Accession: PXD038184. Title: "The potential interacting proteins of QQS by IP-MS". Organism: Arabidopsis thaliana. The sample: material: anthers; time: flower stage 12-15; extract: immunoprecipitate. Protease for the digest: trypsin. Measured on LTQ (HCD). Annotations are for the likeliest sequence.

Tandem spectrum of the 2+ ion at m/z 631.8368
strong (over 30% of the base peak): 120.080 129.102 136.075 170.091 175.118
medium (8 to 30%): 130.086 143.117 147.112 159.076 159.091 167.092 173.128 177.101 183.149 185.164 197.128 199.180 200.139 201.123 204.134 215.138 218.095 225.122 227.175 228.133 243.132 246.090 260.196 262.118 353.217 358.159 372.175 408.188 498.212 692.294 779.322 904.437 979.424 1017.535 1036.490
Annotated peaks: 147.11 -> y1 +K; 408.19 -> y3 +C[+71.0371]S; 1036.49 -> y9; 227.18 -> b2 +LL; 129.10 -> y1-H2O; 130.09 -> y1-NH3; 199.18 -> a2
Candidate: LLTDDALLC[+71.0371]SK, uncertain
Observed mass: 1261.659 Da